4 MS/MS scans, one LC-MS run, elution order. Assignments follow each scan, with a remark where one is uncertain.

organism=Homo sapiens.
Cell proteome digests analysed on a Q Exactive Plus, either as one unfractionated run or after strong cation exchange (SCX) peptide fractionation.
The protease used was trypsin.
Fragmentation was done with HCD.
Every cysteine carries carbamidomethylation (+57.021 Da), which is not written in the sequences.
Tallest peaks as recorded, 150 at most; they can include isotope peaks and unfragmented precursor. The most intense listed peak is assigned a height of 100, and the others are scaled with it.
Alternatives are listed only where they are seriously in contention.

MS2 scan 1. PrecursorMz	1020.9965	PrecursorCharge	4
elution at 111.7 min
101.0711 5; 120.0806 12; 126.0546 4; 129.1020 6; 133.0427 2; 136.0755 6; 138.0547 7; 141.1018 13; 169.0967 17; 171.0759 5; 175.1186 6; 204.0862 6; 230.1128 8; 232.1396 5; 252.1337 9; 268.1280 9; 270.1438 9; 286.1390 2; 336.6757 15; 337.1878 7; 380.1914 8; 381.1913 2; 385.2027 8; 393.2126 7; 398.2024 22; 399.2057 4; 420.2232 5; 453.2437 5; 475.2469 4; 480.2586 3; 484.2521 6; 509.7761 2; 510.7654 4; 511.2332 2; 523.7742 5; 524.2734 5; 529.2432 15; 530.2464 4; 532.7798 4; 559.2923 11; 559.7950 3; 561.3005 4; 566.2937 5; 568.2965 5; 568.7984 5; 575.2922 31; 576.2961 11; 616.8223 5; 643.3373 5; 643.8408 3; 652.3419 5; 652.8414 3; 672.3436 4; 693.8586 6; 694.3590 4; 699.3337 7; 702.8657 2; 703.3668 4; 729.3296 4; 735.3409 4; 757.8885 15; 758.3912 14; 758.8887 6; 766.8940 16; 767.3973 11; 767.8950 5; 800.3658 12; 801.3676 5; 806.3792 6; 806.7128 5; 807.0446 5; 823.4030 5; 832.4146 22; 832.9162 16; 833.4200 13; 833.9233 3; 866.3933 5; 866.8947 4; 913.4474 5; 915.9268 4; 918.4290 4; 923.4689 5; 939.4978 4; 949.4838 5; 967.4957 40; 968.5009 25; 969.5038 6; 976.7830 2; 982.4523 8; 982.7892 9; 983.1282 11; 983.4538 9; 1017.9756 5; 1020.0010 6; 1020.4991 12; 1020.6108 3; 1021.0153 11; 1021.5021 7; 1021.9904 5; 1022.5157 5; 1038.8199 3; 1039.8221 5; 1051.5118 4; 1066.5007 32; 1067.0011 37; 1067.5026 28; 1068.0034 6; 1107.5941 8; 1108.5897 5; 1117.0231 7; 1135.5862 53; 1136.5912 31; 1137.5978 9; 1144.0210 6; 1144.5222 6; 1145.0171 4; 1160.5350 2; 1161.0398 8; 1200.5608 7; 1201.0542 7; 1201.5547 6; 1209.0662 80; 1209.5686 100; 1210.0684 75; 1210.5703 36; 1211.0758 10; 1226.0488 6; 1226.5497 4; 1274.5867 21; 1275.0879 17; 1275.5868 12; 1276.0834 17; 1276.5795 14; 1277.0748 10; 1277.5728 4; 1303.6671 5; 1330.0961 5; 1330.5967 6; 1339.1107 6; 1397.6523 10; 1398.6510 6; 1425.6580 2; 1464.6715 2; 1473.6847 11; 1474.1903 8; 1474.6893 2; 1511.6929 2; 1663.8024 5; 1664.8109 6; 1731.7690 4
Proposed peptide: RPSYAPPPTPAPATQMPSTPGFVGYNPYSHLAYNNYR via the M+1 peak
Probability: 0.90
Also possible: nothing close
Monoisotopic mass: 4078.9425 Da
Assigned peaks: 175.1186 -> y1; 729.3296 -> y5; 800.3658 -> y6; 913.4474 -> y7; 1397.6523 -> y11; 699.3337 -> y11^2; 1511.6929 -> y12; 1731.7690 -> y14; 866.3933 -> y14^2; 915.9268 -> y15^2; 1017.9756 -> y17^2; 1066.5007 -> y18^2; 1117.0231 -> y19^2; 1160.5350 -> y20^2; 1209.0662 -> y21^2; 806.3792 -> y21^3; 1274.5867 -> y22^2; 982.4523 -> y26^3; 575.2922 -> b5; 672.3436 -> b6; 336.6757 -> b6^2; 385.2027 -> b7^2; 967.4957 -> b9; 484.2521 -> b9^2; 532.7798 -> b10^2; 1135.5862 -> b11; 568.2965 -> b11^2; 616.8223 -> b12^2; 1303.6671 -> b13; 652.3419 -> b13^2; 702.8657 -> b14^2; 766.8940 -> b15^2; 832.4146 -> b16^2; 1200.5608 -> y21-NH3^2; 1330.0961 -> y23-NH3^2; 1464.6715 -> y26-NH3^2; 949.4838 -> b9-H2O; 475.2469 -> b9-H2O^2; 523.7742 -> b10-H2O^2; 559.2923 -> b11-H2O^2; 643.3373 -> b13-H2O^2; 693.8586 -> b14-H2O^2; 757.8885 -> b15-H2O^2; 823.4030 -> b16-H2O^2; 939.4978 -> a9; 1107.5941 -> a11; 141.1018 -> AP-CO internal; 169.0967 -> AP internal; 230.1128 -> TQ internal; 252.1337 -> TPA-H2O internal; 268.1280 -> PST-H2O internal; 270.1438 -> TPA internal; 286.1390 -> PST internal; 337.1878 -> PAPA internal; 393.2126 -> PPPT internal; 398.2024 -> PATQ internal; 529.2432 -> PATQM internal; 561.3005 -> PPPTPA internal; 566.2937 -> PAPATQ internal; 101.0711 -> Imm-Q; 120.0806 -> Imm-F; 136.0755 -> Imm-Y; 399.2057 -> PATQ internal 13C; 524.2734 -> b10-H2O^2 13C; 530.2464 -> PATQM internal 13C; 559.7950 -> b11-H2O^2 13C; 568.7984 -> b11^2 13C; 576.2961 -> b5 13C; 643.8408 -> b13-H2O^2 13C; 652.8414 -> b13^2 13C; 694.3590 -> b14-H2O^2 13C; 703.3668 -> b14^2 13C; 758.3912 -> b15-H2O^2 13C; 758.8887 -> b15-H2O^2 13C2; 767.3973 -> b15^2 13C; 767.8950 -> b15^2 13C2; 801.3676 -> y6 13C; 806.7128 -> y21^3 13C; 807.0446 -> y21^3 13C2; 832.9162 -> b16^2 13C; 833.4200 -> b16^2 13C2; 833.9233 -> b16^2 13C3; 866.8947 -> y14^2 13C; 968.5009 -> b9 13C; 969.5038 -> b9 13C2; 982.7892 -> y26^3 13C; 983.1282 -> y26^3 13C2; 1067.0011 -> y18^2 13C; 1067.5026 -> y18^2 13C2; 1068.0034 -> y18^2 13C3; 1108.5897 -> a11 13C; 1136.5912 -> b11 13C; 1137.5978 -> b11 13C2; 1161.0398 -> y20^2 13C; 1201.0542 -> y21-NH3^2 13C; 1201.5547 -> y21-NH3^2 13C2; 1209.5686 -> y21^2 13C; 1210.0684 -> y21^2 13C2; 1210.5703 -> y21^2 13C3; 1275.0879 -> y22^2 13C; 1275.5868 -> y22^2 13C2; 1276.0834 -> y22^2 13C3; 1330.5967 -> y23-NH3^2 13C; 1398.6510 -> y11 13C

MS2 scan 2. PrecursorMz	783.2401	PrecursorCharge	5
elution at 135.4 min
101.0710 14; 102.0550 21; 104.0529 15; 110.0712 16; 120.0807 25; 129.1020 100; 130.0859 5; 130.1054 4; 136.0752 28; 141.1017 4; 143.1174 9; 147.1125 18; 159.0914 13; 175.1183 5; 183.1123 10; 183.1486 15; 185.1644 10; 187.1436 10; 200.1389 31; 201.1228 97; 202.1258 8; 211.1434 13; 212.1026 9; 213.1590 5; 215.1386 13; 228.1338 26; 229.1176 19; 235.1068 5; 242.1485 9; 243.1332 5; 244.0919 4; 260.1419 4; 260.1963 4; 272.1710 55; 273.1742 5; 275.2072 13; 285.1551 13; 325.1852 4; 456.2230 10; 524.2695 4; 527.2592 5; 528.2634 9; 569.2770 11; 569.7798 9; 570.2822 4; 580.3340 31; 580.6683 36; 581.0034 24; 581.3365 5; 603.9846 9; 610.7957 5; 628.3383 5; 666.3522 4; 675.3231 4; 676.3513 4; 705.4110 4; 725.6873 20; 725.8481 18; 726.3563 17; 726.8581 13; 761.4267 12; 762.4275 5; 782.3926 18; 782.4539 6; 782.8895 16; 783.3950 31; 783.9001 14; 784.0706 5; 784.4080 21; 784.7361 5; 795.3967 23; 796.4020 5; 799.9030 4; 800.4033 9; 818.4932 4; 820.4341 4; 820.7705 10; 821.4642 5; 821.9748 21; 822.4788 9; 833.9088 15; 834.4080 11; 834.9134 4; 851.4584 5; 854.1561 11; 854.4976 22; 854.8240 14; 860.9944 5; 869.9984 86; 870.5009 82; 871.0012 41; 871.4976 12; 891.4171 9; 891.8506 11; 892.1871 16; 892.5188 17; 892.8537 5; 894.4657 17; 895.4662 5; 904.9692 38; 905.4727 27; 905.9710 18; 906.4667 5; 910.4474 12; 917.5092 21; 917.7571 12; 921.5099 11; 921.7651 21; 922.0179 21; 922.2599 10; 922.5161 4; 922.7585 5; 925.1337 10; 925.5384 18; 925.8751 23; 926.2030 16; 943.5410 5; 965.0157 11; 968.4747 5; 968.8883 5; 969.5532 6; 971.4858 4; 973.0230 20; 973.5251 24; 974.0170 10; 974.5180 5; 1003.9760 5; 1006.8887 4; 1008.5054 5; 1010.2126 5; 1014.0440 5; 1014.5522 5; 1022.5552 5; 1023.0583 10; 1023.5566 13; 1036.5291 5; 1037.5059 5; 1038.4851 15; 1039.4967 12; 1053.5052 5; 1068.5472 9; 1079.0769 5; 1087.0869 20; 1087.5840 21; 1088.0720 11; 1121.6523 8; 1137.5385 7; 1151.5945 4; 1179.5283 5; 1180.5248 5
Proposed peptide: DLPRPSEVNETILRPLNVEPPLTDLQKSEELIKK via the M+1 peak
Probability: 0.90
Also possible: nothing close
Monoisotopic mass: 3910.1415 Da
Assigned peaks: 147.1125 -> y1; 275.2072 -> y2; 821.4642 -> y14^2; 869.9984 -> y15^2; 580.3340 -> y15^3; 854.1561 -> y22^3; 891.8506 -> y23^3; 925.5384 -> y24^3; 229.1176 -> b2; 666.3522 -> b6; 795.3967 -> b7; 894.4657 -> b8; 1008.5054 -> b9; 1137.5385 -> b10; 569.2770 -> b10^2; 676.3513 -> b12^2; 973.0230 -> b17^2; 1022.5552 -> b18^2; 1087.0869 -> b19^2; 129.1020 -> y1-H2O; 130.0859 -> y1-NH3; 860.9944 -> y15-H2O^2; 610.7957 -> b11-H2O^2; 1014.0440 -> b18-NH3^2; 201.1228 -> a2; 325.1852 -> PLN internal; 524.2695 -> PPLTD internal; 101.0710 -> Imm-Q; 102.0550 -> Imm-E; 130.1054 -> y1-H2O 13C; 202.1258 -> a2 13C; 569.7798 -> b10^2 13C; 570.2822 -> b10^2 13C2; 580.6683 -> y15^3 13C; 581.0034 -> y15^3 13C2; 581.3365 -> y15^3 13C3; 796.4020 -> b7 13C; 854.4976 -> y22^3 13C; 870.5009 -> y15^2 13C; 871.0012 -> y15^2 13C2; 871.4976 -> y15^2 13C3; 892.1871 -> y23^3 13C; 892.5188 -> y23^3 13C2; 892.8537 -> y23^3 13C3; 895.4662 -> b8 13C; 925.8751 -> y24^3 13C; 926.2030 -> y24^3 13C2; 973.5251 -> b17^2 13C; 1014.5522 -> b18-NH3^2 13C; 1023.0583 -> b18^2 13C; 1023.5566 -> b18^2 13C2; 1087.5840 -> b19^2 13C

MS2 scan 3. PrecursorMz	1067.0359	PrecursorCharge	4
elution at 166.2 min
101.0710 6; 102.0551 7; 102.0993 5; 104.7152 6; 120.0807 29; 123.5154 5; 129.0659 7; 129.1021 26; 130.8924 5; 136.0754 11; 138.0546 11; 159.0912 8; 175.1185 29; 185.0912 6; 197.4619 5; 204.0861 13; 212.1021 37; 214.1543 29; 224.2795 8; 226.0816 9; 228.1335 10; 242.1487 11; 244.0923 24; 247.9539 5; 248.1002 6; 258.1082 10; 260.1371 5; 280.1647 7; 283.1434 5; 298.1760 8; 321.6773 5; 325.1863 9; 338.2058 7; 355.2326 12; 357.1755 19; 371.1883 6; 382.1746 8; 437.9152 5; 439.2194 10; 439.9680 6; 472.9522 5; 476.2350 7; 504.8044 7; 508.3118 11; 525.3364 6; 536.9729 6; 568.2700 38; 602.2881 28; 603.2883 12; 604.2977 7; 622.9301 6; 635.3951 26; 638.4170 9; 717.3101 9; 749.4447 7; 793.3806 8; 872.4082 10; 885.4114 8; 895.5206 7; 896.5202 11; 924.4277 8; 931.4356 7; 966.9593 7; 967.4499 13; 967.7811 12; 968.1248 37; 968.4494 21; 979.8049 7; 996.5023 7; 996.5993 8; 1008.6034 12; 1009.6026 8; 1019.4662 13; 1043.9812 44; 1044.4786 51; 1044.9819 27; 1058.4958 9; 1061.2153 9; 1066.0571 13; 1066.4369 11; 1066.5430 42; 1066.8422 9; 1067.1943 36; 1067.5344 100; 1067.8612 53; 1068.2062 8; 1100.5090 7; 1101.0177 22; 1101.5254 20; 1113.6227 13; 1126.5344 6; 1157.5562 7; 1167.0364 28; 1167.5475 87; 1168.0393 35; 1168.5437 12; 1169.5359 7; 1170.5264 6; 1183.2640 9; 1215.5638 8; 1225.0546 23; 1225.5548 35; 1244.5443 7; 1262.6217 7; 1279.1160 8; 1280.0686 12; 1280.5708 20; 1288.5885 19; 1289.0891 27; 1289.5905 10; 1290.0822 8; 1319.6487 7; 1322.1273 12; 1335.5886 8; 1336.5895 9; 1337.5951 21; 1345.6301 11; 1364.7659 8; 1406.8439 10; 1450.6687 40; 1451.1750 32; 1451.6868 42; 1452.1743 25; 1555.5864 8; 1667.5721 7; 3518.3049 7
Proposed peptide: QILLGIQELLNEPNIQDPAQAEAYTIYCQNRVEYEK via the M+1 peak
Probability: 0.75
Also possible: QILLGIQELLNEPNIQDPAQAEAYTIYCQN[Deamidated]RVEYEK (0.10); QILLGIQELLNEPNIQDPAQAEAYTIYCQ[Deamidated]NRVEYEK (0.05)
Assigned peaks (top candidate): 439.2194 -> y3; 1167.0364 -> y19^2; 1288.5885 -> y21^2; 1450.6687 -> y24^2; 967.4499 -> y24^3; 242.1487 -> b2; 355.2326 -> b3; 525.3364 -> b5; 638.4170 -> b6; 895.5206 -> b8; 1008.6034 -> b9; 1364.7659 -> b12; 129.1021 -> y1-H2O; 1215.5638 -> y20-H2O^2; 1280.0686 -> y21-NH3^2; 338.2058 -> b3-NH3; 508.3118 -> b5-NH3; 749.4447 -> b7-NH3; 101.0710 -> a1; 214.1543 -> a2; 325.1863 -> PNI internal; 357.1755 -> LNE internal; 371.1883 -> IQE internal; 568.2700 -> PNIQD internal; 102.0551 -> Imm-E; 136.0754 -> Imm-Y; 896.5202 -> b8 13C; 967.7811 -> y24^3 13C; 1009.6026 -> b9 13C; 1167.5475 -> y19^2 13C; 1168.0393 -> y19^2 13C2; 1168.5437 -> y19^2 13C3; 1280.5708 -> y21-NH3^2 13C; 1289.0891 -> y21^2 13C; 1289.5905 -> y21^2 13C2; 1290.0822 -> y21^2 13C3; 1451.1750 -> y24^2 13C; 1451.6868 -> y24^2 13C2

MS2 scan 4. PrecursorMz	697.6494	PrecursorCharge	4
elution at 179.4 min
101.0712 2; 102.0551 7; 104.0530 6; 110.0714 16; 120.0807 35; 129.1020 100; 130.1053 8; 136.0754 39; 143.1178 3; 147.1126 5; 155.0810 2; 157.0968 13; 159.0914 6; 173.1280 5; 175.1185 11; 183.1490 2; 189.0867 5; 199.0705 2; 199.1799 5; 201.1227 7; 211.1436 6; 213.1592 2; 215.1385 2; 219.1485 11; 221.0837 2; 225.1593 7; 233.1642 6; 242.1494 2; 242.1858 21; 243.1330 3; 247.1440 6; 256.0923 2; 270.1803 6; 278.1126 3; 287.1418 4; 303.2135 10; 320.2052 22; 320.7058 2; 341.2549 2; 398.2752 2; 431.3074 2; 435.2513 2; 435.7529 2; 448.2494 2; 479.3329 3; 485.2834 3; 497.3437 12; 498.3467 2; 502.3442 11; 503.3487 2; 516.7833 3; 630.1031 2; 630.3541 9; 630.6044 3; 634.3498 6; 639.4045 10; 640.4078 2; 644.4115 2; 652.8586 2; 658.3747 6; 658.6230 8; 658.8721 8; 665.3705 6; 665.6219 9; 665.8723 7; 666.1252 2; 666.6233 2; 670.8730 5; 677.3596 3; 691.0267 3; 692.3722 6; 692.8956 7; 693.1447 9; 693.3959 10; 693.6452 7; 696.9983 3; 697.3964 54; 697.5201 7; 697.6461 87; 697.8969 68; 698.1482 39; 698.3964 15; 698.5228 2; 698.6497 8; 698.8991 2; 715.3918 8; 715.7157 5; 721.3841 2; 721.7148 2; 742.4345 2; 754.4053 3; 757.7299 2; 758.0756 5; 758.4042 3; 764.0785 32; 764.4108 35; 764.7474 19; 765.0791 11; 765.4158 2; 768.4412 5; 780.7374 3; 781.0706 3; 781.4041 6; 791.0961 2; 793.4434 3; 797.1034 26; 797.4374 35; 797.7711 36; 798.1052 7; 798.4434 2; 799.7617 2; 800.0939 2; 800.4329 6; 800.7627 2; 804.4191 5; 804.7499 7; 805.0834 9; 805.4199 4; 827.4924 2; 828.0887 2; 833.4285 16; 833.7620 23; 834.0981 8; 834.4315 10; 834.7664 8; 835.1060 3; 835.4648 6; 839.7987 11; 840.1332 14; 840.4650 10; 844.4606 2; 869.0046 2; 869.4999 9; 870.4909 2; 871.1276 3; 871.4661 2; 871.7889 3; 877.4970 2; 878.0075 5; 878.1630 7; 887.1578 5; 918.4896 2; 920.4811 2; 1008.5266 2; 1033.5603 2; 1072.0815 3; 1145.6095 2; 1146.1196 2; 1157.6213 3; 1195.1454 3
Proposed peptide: GVLKVFLENVIRDAVTYTEHAKRK via the M+1 peak
Probability: 0.90
Also possible: nothing close
Monoisotopic mass: 2785.5603 Da
Assigned peaks: 147.1126 -> y1; 303.2135 -> y2; 431.3074 -> y3; 502.3442 -> y4; 639.4045 -> y5; 320.2052 -> y5^2; 768.4412 -> y6; 869.4999 -> y7; 435.2513 -> y7^2; 516.7833 -> y8^2; 844.4606 -> y14^2; 634.3498 -> y16^3; 677.3596 -> y17^3; 1072.0815 -> y18^2; 1145.6095 -> y19^2; 764.0785 -> y19^3; 1195.1454 -> y20^2; 797.1034 -> y20^3; 839.7987 -> y21^3; 630.1031 -> y21^4; 877.4970 -> y22^3; 658.3747 -> y22^4; 157.0968 -> b2; 270.1803 -> b3; 398.2752 -> b4; 497.3437 -> b5; 644.4115 -> b6; 742.4345 -> b13^2; 827.4924 -> b15^2; 878.0075 -> b16^2; 835.4648 -> y14-H2O^2; 479.3329 -> b5-H2O; 869.0046 -> b16-H2O^2; 129.1020 -> a2; 242.1858 -> a3; 692.8956 -> precursor-H2O^4; 693.1447 -> precursor-NH3^4; 697.3964 -> precursor^4; 173.1280 -> VT-CO internal; 201.1227 -> VT internal; 213.1592 -> VL internal; 215.1385 -> LE-CO internal; 219.1485 -> VF-CO internal; 243.1330 -> LE internal; 247.1440 -> VF internal; 341.2549 -> VLK internal; 102.0551 -> Imm-E; 110.0714 -> Imm-H; 120.0807 -> Imm-F; 136.0754 -> Imm-Y; 130.1053 -> a2 13C; 320.7058 -> y5^2 13C; 435.7529 -> y7^2 13C; 498.3467 -> b5 13C; 503.3487 -> y4 13C; 630.3541 -> y21^4 13C; 630.6044 -> y21^4 13C2; 640.4078 -> y5 13C; 658.6230 -> y22^4 13C; 658.8721 -> y22^4 13C2; 693.3959 -> precursor-NH3^4 13C; 693.6452 -> precursor-NH3^4 13C2; 697.6461 -> precursor^4 13C; 697.8969 -> precursor^4 13C2; 698.1482 -> precursor^4 13C3; 764.4108 -> y19^3 13C; 764.7474 -> y19^3 13C2; 765.0791 -> y19^3 13C3; 797.4374 -> y20^3 13C; 797.7711 -> y20^3 13C2; 798.1052 -> y20^3 13C3; 840.1332 -> y21^3 13C; 840.4650 -> y21^3 13C2; 1146.1196 -> y19^2 13C